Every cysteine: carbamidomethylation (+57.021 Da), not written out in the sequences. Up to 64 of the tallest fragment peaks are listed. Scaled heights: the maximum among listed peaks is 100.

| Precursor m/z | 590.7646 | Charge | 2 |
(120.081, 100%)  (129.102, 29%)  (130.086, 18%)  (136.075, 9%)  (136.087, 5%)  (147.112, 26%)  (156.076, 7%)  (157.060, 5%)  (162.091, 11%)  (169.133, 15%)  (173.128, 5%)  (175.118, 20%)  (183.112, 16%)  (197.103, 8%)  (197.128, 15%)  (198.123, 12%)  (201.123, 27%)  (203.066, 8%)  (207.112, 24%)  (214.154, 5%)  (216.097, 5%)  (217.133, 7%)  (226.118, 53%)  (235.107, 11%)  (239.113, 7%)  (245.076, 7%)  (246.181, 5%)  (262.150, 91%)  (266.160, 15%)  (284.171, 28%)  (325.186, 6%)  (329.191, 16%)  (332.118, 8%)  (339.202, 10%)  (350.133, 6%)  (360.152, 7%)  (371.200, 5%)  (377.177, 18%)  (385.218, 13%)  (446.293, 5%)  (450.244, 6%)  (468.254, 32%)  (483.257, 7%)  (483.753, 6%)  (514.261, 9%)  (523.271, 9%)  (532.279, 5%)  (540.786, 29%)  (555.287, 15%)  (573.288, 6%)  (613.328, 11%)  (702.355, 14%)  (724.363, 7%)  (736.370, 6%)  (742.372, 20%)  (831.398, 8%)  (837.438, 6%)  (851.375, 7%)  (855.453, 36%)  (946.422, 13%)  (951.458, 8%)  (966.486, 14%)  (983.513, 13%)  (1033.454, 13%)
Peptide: FSDEFSPSHK
Match confidence: 0.99
Runners-up: -
Modifications: none; Precursor mass error: -4.2 ppm; Intensity explained: 37%; Backbone bonds with an ion: 9 of 9; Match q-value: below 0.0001; Species: Mus musculus; Measured neutral mass: 1179.515 Da; Stretches of unproven order: none
Identified fragments: {"immonium F": 120.081, "y1-18": 129.102, "y1-17": 130.086, "y1": 147.112, "a2": 207.112, "b2": 235.107, "y2-18": 266.160, "y2": 284.171, "b3": 350.133, "y3": 371.200, "y4-18": 450.244, "y4": 468.254, "y5": 555.287, "y6": 702.355, "y7": 831.398, "y8": 946.422, "y9": 1033.454}
Looks chimeric with: VPQIEVETHK/2 at m/z 590.32, with b2 197.128, b3 325.186, y3 385.218, y4 514.261, y5 613.328, y6 742.372, y7 855.453, y8 983.513

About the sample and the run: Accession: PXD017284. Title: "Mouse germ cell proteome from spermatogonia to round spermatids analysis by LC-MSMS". Material from Mus musculus was analysed. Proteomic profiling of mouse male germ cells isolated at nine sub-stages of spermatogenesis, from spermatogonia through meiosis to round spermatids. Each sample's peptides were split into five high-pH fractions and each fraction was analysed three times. Sample conditions: material: male germ cells; fraction: fraction 1. Proteolytic enzyme: trypsin. How were the spectra acquired? On Q Exactive HF, using HCD.